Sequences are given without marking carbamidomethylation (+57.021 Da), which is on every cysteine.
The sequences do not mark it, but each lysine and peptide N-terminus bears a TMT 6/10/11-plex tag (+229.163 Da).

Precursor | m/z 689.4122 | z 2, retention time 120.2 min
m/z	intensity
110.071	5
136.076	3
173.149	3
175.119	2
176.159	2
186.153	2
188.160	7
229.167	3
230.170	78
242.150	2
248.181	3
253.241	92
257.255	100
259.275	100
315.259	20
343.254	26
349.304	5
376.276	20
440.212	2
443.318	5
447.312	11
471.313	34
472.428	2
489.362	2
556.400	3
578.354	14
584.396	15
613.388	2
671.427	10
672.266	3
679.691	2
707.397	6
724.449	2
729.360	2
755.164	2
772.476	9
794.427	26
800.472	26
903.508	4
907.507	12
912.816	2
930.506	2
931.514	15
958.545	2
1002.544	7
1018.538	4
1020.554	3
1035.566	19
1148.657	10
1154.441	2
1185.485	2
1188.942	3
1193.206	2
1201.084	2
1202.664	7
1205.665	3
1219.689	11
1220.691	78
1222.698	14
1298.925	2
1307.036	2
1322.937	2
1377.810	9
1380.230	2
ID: LQLSEMAK - 0.99
Modifications: only the fixed ones
Chemical formula: C55[13C]8H110N12[15N]2O17S
Error: -0.3 ppm
Cleavages seen: 7 of 7
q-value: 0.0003
Protein match: EF-hand domain-containing protein (MGAL_10B008306, A0A8B6GDZ7)
Protein positions: 20-27
Taxon: Mytilus galloprovincialis
Neutral mass: 1376.810 Da
Order not shown by the fragments: none
Ion assignments: y1 = 376.276; y2 = 447.312; y3 = 578.354; y4 = 707.397; y5 = 794.427; y6 = 907.507; y7 = 1035.566; b1 = 343.254; b2 = 471.313; b3 = 584.396; b4 = 671.427; b5 = 800.472; b6 = 931.514; b7 = 1002.544; y7-NH3 = 1018.538; a1 = 315.259; a2 = 443.318; a3 = 556.400; a5 = 772.476; p = 1377.810; cleaved tag = 230.170

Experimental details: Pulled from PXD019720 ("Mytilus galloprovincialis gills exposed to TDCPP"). Sample source (organism): Mytilus galloprovincialis. Recorded for this sample: run type: fraction series; material: gills; mixed conditions: control, solvent control (acetone) and TDCPP 10 µg/L at 7 and 28 days; extract: high pH reversed-phase peptide fraction; fraction: fraction 6. Peptides were produced with trypsin as the protease. Instrument used: LTQ Orbitrap Elite.